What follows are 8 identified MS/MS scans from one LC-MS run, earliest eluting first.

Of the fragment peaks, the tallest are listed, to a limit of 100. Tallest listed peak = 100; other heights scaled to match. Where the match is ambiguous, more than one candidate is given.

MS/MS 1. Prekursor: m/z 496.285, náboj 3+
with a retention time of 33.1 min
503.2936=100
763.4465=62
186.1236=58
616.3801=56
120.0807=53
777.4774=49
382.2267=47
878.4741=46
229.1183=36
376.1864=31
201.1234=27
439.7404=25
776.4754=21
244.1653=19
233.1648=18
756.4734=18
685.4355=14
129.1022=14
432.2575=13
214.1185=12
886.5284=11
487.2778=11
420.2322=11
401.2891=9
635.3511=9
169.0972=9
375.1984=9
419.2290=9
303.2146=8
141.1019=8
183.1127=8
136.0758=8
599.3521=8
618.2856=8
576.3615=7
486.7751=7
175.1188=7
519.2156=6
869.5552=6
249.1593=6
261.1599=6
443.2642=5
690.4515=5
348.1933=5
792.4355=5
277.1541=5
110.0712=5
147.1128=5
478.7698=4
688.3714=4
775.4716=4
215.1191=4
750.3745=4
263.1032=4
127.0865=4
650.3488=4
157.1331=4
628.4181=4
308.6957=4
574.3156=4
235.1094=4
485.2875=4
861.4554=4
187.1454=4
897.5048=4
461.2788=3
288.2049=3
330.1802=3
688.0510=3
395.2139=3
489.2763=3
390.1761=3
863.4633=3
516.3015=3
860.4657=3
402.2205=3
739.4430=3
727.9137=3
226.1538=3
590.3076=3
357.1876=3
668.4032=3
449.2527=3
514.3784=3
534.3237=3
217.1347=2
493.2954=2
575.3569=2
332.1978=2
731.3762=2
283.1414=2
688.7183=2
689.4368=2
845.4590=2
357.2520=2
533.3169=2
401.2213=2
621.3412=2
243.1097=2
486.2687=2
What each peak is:
- y1+ +R, 175.1188
- y2+ +I, 288.2049
- y3+ +I, 401.2891
- y4+ +I, 514.3784
- y5+ +N, 628.4181
- y6+ +G, 685.4355
- y7+ +A, 756.4734
- y8+ +I, 869.5552
- b4+, 390.1761
- b5+ +E, 519.2156
- b6+ +V, 618.2856
- b7+ +I, 731.3762
- y6-NH3+, 668.4032
- y7-NH3+, 739.4430
- imm F, 120.0807
Candidate: FGGQEVIAGNIIIR
Certainty: 90%
Close rivals: none close
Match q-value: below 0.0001 | Order not fixed by the main ion series: F1-Q4

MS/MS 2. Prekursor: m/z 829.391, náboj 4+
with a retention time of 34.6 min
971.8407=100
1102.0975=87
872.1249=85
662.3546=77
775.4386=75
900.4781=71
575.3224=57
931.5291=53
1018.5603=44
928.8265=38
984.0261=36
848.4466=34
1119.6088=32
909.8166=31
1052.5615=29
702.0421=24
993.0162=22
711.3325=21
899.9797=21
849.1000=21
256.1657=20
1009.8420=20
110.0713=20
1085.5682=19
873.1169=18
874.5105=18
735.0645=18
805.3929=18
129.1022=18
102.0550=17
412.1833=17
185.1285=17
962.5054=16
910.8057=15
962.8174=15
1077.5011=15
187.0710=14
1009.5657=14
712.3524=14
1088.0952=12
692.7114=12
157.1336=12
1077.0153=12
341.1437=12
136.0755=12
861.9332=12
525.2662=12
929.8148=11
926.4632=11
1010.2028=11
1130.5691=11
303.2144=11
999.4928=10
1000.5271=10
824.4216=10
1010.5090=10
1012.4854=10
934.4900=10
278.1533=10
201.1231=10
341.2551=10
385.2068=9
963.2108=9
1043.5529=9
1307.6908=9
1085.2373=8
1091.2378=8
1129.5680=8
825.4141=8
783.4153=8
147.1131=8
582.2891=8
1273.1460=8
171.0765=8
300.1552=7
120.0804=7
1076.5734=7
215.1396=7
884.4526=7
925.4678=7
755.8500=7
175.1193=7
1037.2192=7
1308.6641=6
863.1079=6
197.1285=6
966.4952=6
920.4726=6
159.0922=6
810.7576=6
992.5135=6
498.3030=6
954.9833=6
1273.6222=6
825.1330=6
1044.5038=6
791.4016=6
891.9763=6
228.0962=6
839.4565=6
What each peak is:
- y1+ +R, 175.1193
- y2+ +K, 303.2144
- y6+, 783.4153
- y7+ +T, 884.4526
- y8+ +D, 999.4928
- y18++, 1077.5011
- b6++, 278.1533
- b13++, 712.3524
- b14++ +S, 755.8500
- b15++ +V, 805.3929
- b16++ +L, 861.9332
- b17++ +E, 926.4632
- b19++ +GD, 1012.4854
- b20++ +E, 1077.0153
- precursor-NH3++++, 825.1330
- imm E, 102.0550
- imm F, 120.0804
- imm Y, 136.0755
Candidate: NLGRGGRFTDSDFSVLEGDEYDTAFFDKR
Certainty: 90%
Close rivals: none close
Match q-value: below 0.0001 | Order not fixed by the main ion series: N1-G6, R7-S11, D12-F13, G18-D19, A24-D27

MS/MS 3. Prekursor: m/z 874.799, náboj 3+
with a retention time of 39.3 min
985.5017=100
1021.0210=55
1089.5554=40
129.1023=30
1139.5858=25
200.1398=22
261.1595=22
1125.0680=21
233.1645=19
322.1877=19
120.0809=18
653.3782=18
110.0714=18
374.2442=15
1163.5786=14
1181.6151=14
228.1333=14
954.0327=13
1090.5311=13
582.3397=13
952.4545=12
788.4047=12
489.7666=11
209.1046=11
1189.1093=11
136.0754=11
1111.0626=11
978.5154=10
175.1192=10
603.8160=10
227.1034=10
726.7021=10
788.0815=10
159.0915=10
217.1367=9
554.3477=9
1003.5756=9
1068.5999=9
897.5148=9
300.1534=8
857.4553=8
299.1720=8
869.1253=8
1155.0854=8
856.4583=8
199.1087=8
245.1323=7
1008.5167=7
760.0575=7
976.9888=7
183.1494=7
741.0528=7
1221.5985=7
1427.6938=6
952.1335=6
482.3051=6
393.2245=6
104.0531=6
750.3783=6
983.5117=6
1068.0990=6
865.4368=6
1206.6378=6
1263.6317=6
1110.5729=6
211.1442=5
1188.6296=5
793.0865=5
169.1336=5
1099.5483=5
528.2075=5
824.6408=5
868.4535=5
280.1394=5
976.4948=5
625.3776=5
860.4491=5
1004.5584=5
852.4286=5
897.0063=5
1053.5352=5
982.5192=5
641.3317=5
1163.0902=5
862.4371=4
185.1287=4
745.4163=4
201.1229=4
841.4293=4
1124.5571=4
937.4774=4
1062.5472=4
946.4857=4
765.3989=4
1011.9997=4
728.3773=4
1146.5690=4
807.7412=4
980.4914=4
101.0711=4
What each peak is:
- y1+ +R, 175.1192
- y2+ +F, 322.1877
- y5+ +WKE, 765.3989
- y7++ +GR, 489.7666
- y9+ +LD, 1206.6378
- y16++, 985.5017
- y17++ +A, 1021.0210
- y18++ +H, 1089.5554
- y19++ +A, 1125.0680
- y19+++, 750.3783
- y20++ +L, 1181.6151
- b2+ +FI, 261.1595
- b3+ +L, 374.2442
- b5+ +AH, 582.3397
- b6+ +A, 653.3782
- y9-H2O+, 1188.6296
- y16-H2O++, 976.4948
- y16-NH3++, 976.9888
- a2+, 233.1645
- a5+, 554.3477
- precursor-NH3+++, 869.1253
- LA internal, 185.1287
- AH internal, 209.1046
- AHA internal, 280.1394
- LAHA internal, 393.2245
- imm H, 110.0714
- imm F, 120.0809
- imm Y, 136.0754
- imm W, 159.0915
Candidate: FILAHAPAVFAYDLDGRWKEFR
Certainty: 90%
Close rivals: none close
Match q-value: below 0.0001 | Order not fixed by the main ion series: F1-I2, P7-D13, L14-D15, G16-R17, W18-E20

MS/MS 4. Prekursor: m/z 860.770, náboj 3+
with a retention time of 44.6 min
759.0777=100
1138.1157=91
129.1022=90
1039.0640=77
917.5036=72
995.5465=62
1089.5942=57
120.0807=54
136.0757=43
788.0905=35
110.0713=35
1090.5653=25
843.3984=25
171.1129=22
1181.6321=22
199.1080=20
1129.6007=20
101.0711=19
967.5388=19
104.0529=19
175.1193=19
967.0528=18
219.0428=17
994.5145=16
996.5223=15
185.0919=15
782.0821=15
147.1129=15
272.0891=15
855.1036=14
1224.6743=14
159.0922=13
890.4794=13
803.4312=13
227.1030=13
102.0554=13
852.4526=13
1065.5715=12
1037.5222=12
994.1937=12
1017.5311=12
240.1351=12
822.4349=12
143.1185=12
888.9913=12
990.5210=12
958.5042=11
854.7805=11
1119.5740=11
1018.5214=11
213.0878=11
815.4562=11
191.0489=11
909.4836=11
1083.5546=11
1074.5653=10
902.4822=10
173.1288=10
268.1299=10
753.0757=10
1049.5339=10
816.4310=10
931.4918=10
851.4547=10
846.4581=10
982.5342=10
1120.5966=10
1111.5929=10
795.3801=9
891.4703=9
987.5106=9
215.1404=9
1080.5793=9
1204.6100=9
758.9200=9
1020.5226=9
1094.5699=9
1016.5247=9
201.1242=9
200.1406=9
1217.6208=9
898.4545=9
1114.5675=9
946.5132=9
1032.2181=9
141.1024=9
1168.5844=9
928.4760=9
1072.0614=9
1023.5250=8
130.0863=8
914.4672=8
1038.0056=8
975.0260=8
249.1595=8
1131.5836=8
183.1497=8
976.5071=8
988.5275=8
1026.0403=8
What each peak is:
- y1+ +K, 147.1129
- y10+, 1119.5740
- y13++ +RQL, 758.9200
- y14++ +I, 815.4562
- y15++ +F, 888.9913
- y16++ +G, 917.5036
- y18++ +GV, 995.5465
- y19++ +S, 1039.0640
- y20++ +T, 1089.5942
- y21++ +P, 1138.1157
- y21+++, 759.0777
- y22++ +S, 1181.6321
- y22+++, 788.0905
- b2+ +DC, 219.0428
- y1-H2O+, 129.1022
- y1-NH3+, 130.0863
- y2-H2O+, 200.1406
- y2-NH3+, 201.1242
- y20-H2O++, 1080.5793
- y21-NH3++, 1129.6007
- a2+, 191.0489
- precursor-NH3+++, 855.1036
- imm Q, 101.0711
- imm E, 102.0554
- imm F, 120.0807
- imm Y, 136.0757
Candidate: DCSPTSGVGFIRQLEEAVRPYGAK
Certainty: 99%
Close rivals: none close
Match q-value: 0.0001 | Order not fixed by the main ion series: D1-C2, G7-V8, R12-L14, E15-A23

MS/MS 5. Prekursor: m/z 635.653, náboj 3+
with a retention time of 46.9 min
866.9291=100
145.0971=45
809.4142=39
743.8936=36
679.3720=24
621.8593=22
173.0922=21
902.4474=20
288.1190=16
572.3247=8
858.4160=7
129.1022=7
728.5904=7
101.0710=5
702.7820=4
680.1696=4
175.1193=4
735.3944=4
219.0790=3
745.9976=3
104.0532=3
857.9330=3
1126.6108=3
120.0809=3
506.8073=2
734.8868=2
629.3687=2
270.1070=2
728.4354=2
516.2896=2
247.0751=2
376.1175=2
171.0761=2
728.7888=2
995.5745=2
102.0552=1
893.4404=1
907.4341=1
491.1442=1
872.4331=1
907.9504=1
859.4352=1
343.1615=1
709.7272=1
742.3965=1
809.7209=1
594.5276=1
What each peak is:
- y1+ +R, 175.1193
- y4+ +NNL, 516.2896
- y5+ +I, 629.3687
- y6+ +V, 728.4354
- y8++ +QR, 506.8073
- y9++ +M, 572.3247
- y10++ +V, 621.8593
- y11++ +D, 679.3720
- y12++ +E, 743.8936
- y13++ +M, 809.4142
- y14++ +D, 866.9291
- y15++ +A, 902.4474
- b2+ +TA, 173.0922
- b3+ +D, 288.1190
- y8-NH3+, 995.5745
- y9-NH3+, 1126.6108
- y12-H2O++, 734.8868
- y14-NH3++, 858.4160
- y15-H2O++, 893.4404
- b3-H2O+, 270.1070
- a2+, 145.0971
- DM-CO internal, 219.0790
- DM internal, 247.0751
- DME internal, 376.1175
- DMED internal, 491.1442
- imm Q, 101.0710
- imm E, 102.0552
- imm M, 104.0532
- y12-H2O++ iso1, 735.3944
Candidate: TADMEDVMQRVINNLR
Certainty: 99%
Close rivals: none close
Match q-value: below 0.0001 | Order not fixed by the main ion series: Q9-R10, N13-L15

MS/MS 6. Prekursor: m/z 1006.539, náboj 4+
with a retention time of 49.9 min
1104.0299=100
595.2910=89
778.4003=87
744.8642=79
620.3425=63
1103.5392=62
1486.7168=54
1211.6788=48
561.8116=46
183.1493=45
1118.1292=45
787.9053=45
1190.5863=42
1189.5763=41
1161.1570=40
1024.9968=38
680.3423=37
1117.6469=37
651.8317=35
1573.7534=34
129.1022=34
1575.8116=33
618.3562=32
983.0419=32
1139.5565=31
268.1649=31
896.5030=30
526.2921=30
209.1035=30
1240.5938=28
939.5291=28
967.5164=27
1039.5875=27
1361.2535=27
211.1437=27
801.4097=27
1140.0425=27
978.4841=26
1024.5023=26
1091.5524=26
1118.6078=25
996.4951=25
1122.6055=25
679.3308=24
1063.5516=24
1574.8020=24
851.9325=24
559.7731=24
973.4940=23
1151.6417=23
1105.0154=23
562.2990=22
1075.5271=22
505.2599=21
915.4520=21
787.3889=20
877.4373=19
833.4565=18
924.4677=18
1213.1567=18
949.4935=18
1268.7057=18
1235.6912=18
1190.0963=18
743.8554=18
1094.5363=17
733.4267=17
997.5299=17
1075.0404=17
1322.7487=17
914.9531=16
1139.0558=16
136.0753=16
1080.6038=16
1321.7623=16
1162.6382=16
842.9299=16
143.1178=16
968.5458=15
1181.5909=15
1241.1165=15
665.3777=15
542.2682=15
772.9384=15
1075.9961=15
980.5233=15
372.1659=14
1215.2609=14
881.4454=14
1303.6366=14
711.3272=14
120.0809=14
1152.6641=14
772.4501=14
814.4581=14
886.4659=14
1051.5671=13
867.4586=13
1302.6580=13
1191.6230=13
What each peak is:
- y6+, 620.3425
- y7+ +L, 733.4267
- y8+ +Y, 896.5030
- y9+ +A, 967.5164
- y10+ +L, 1080.6038
- y11+ +A, 1151.6417
- y13+ +GI, 1321.7623
- y18++, 939.5291
- y19++ +S, 983.0419
- y20++ +L, 1039.5875
- y22++ +GV, 1117.6469
- y23++ +S, 1161.1570
- y24++ +T, 1211.6788
- y27++ +GEL, 1361.2535
- b2+ +AH, 209.1035
- b3+ +Y, 372.1659
- b5+ +AV, 542.2682
- b6+ +H, 679.3308
- b7+ +V, 778.4003
- b11++, 559.7731
- b12+ +A, 1189.5763
- b12++, 595.2910
- b13+ +I, 1302.6580
- b13++, 651.8317
- b14++ +G, 680.3423
- b15++ +E, 744.8642
- b16++ +L, 801.4097
- b17++ +T, 851.9325
- b20++ +SGV, 973.4940
- y1-H2O+, 129.1022
- b17-H2O++, 842.9299
- b19-H2O++, 914.9531
- imm Y, 136.0753
- b19-H2O++ iso1, 915.4520
- b12+ iso1, 1190.5863
Candidate: AHYAVHVPGGEAIGELTSGVLSPSLMKGIALAYLPAAYAK
Certainty: 99%
Close rivals: none close
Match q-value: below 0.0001 | Order not fixed by the main ion series: A1-H2, A4-V5, P8-E11, G19-V20, P23-K27, G28-I29, P35-K40
Likely also present: AVKGDDPALIAALLVSPYYTESAITQSAR, 3+, precursor 1007.53. Ions: y5+ 562.2990, b9+ 867.4586, y13+ 1486.7168, y14+ 1573.7534

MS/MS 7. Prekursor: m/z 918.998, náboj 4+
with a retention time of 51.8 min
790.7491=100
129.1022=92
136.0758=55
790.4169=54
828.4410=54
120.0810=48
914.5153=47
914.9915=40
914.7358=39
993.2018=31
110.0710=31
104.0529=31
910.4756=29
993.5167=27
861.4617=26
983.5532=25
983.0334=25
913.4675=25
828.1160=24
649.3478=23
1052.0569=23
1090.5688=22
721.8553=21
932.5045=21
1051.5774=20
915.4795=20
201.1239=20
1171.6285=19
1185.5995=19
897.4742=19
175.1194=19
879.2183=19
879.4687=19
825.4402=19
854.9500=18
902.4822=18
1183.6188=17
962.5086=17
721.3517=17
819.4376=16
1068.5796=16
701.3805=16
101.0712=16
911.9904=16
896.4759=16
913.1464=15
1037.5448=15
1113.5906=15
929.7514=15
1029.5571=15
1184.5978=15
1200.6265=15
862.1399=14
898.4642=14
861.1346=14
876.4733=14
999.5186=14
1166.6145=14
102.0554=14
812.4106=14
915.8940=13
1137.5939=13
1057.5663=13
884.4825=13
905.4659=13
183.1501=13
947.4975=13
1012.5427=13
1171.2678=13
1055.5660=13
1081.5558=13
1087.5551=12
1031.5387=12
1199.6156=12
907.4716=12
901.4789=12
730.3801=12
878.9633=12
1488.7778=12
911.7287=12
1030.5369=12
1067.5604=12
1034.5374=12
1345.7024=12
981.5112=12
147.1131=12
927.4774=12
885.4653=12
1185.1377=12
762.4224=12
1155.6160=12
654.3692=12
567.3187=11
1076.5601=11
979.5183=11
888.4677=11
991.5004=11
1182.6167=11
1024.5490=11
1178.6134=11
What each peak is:
- y1+ +K, 147.1131
- y11++, 654.3692
- y15++, 819.4376
- y17++ +LL, 932.5045
- y18++ +T, 983.0334
- y19++ +H, 1051.5774
- y19+++, 701.3805
- y27++, 1488.7778
- y28+++ +I, 1030.5369
- b11+, 1200.6265
- b15++, 854.9500
- b16++ +T, 905.4659
- b22++, 1183.6188
- y1-H2O+, 129.1022
- b5-NH3+, 567.3187
- b10-NH3+, 1068.5796
- b11-H2O+, 1182.6167
- b13-NH3++, 721.3517
- b16-H2O++, 896.4759
- b19-NH3++, 1067.5604
- precursor-NH3++++, 914.7358
- imm E, 102.0554
- imm M, 104.0529
- imm H, 110.0710
- imm F, 120.0810
- b13-NH3++ iso1, 721.8553
- precursor-NH3++++ iso1, 914.9915
Candidate: KDLLNISSLTDEEIHTLLDSAGPMKELFTKSVK
Certainty: 90%
Close rivals: none close
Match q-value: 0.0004 | Order not fixed by the main ion series: K1-N5, S7-D11, E12-I14, D19-G22, P23-V32

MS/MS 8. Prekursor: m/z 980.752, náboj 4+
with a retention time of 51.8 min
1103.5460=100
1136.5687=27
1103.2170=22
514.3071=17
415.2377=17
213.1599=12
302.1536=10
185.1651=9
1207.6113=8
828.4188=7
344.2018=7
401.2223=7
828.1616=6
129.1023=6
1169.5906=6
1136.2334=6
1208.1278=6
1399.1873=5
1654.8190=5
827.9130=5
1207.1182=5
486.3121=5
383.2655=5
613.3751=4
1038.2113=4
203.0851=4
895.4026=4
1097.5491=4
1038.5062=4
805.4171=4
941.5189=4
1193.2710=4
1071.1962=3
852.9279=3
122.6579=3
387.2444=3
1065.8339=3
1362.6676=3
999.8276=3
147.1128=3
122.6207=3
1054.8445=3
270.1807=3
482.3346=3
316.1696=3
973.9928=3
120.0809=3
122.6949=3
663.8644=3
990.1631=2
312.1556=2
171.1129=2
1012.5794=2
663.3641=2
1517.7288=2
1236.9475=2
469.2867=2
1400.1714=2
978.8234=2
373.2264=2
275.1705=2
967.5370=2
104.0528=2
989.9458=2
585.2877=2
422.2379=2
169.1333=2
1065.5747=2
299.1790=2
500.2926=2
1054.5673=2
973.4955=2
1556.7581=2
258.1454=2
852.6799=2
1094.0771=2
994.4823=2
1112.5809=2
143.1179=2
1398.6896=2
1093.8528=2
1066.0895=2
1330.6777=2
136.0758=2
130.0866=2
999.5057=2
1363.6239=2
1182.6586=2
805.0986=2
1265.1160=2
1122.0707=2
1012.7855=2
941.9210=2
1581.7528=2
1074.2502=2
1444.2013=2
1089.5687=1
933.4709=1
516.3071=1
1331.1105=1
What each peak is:
- y1+ +K, 147.1128
- y2+ +Q, 275.1705
- y3+ +F, 422.2379
- y11++, 663.3641
- y17++, 973.4955
- y21++, 1207.1182
- y24++ +HMD, 1398.6896
- y26+++ +TV, 999.5057
- y29+++ +PVD, 1103.2170
- y30+++ +V, 1136.2334
- b2+ +VL, 213.1599
- b3+ +M, 344.2018
- b4+ +A, 415.2377
- b5+ +V, 514.3071
- b6+ +V, 613.3751
- b31+++, 1112.5809
- y1-H2O+, 129.1023
- y1-NH3+, 130.0866
- y2-NH3+, 258.1454
- a2+, 185.1651
- a4+, 387.2444
- a5+, 486.3121
- AVV internal, 270.1807
- MAV internal, 302.1536
- PVD internal, 312.1556
- LMA internal, 316.1696
- MAVV internal, 401.2223
- imm M, 104.0528
- imm F, 120.0809
- imm Y, 136.0758
- y11++ iso1, 663.8644
- y17++ iso1, 973.9928
- y21++ iso1, 1207.6113
- y24++ iso1, 1399.1873
Candidate: VLMAVVPVDTVHMDVRPDTAEGFDALRSLAEYFQK
Certainty: 90%
Close rivals: none close
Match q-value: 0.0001 | Order not fixed by the main ion series: V1-L2, P7-D9, T10-V11, H12-D14, V15-D18, T19-D24, A25-E31

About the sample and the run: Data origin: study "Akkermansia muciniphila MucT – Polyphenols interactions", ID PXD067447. Species sampled: Akkermansia muciniphila ATCC BAA-835. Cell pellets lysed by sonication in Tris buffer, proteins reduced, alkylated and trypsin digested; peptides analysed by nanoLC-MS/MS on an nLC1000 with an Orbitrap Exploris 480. Experimental condition: strain: MucT (ATCC BAA-835); material: cells; medium: basal medium; treatment: vehicle control; time: 21 h. Proteolytic enzyme: trypsin. How were the spectra acquired? On Orbitrap Exploris 480, using HCD.